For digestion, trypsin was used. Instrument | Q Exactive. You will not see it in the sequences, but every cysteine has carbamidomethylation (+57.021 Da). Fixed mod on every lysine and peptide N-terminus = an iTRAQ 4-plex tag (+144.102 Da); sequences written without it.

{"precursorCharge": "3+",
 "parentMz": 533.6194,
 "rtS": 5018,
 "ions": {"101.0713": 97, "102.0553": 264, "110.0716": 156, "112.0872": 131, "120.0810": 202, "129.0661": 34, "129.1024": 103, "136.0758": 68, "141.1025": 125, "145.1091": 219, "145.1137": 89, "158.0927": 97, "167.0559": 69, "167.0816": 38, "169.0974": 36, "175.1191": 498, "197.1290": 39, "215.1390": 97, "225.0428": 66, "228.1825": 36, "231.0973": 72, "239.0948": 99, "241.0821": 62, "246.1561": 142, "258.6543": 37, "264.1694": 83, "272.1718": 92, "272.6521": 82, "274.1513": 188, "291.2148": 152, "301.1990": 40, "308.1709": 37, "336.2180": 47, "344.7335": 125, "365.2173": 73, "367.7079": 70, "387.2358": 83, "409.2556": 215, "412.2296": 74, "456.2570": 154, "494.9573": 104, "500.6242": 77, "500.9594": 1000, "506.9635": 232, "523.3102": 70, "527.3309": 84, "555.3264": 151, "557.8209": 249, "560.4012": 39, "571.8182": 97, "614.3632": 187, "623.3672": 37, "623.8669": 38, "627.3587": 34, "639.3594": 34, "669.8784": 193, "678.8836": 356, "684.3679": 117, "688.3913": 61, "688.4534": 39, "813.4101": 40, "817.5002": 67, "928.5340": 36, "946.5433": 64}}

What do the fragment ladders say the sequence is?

With m/z 533.6194 and charge 3+, the precursor has a neutral mass of 1597.836 Da.

y ions in order from the C-terminus, measured from water plus a proton (19.018):
y1 175.1191: +156.1013 = R
y3 560.4012: +385.2821 = tentatively K(+144.10) + L/I, order unknown
y4 688.4534: +128.0522 = Q
y5 817.5002: +129.0468 = E
y6 946.5433: +129.0431 = E
Remainder from the last y ion to MH+: 652.30 = a gap that this step does not resolve

b ions in order from the N-terminus, measured from a proton (1.007):
b1 274.1513: +273.1440 = E with the terminal +144.10
b2 387.2358: +113.0845 = L/I

The complement of y 946.5433 lies 266.07 from b 387.2358: a gap that this step does not resolve

What the steps support is EL<266.07>EEQ<385.2821>R; they leave the rest open. Read L as L or I.

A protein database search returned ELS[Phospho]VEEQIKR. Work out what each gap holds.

S[Phospho]V weighs 266.067, for the gap of 266.07.
IK[iTRAQ4plex] weighs 385.281, for the gap of 385.2821.
The peptide's calculated mass is 1597.832 Da.

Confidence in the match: 0.99
What each peak is: y1+ = 175.1191 | y3+ = 560.4012 | y4+ = 688.4534 | y4++ = 344.7335 | y5+ = 817.5002 | y5++ = 409.2556 | y6+ = 946.5433 | y7++ = 523.3102 | b1+ = 274.1513 | b2+ = 387.2358 | y1-NH3+ = 158.0927 | y4-NH3++ = 336.2180 | y6-H2O+ = 928.5340 | y8-H3PO4++ = 557.8209 | y9-H3PO4++ = 614.3632 | b3-H3PO4+ = 456.2570 | b4-H3PO4+ = 555.3264 | b5-H3PO4+ = 684.3679 | b6-H3PO4+ = 813.4101 | a1+ = 246.1561 | precursor-H3PO4+++ = 500.9594 | imm. Q = 101.0713 | imm. E = 102.0553 | imm. R-NH3 = 112.0872 | cleaved tag = 145.1091